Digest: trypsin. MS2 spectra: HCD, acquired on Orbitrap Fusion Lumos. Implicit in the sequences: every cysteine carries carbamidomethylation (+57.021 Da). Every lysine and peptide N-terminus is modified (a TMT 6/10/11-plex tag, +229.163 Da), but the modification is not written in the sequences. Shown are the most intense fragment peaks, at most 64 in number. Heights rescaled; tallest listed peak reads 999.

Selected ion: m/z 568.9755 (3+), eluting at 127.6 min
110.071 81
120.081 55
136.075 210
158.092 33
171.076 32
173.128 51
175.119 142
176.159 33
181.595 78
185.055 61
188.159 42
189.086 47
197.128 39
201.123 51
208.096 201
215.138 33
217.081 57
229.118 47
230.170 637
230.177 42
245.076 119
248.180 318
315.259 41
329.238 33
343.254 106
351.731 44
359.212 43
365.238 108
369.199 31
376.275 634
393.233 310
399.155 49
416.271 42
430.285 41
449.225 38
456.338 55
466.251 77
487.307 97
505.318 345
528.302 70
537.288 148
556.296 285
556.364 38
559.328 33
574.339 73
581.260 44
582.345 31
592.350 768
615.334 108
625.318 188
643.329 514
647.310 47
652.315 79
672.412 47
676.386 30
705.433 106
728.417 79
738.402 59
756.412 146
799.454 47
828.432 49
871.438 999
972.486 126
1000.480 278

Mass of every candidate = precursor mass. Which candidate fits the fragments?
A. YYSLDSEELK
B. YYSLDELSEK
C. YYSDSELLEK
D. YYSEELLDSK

B

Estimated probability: 99%
Peak identities: 136.075 -> Imm-Y, 173.128 -> int SL-CO, 189.086 -> int SE-CO, 201.123 -> int SL, 217.081 -> int SE, 229.118 -> int LD, 230.170 -> cleaved tag, 245.076 -> int DE, 365.238 -> a1, 376.275 -> y1, 393.233 -> b1, 466.251 -> y6-H2O++, 487.307 -> y2-H2O, 505.318 -> y2, 528.302 -> a2, 556.296 -> b2, 574.339 -> y3-H2O, 592.350 -> y3, 615.334 -> a3, 625.318 -> b3-H2O, 643.329 -> b3, 705.433 -> y4, 728.417 -> a4, 738.402 -> b4-H2O, 756.412 -> b4, 871.438 -> b5, 972.486 -> a6, 1000.480 -> b6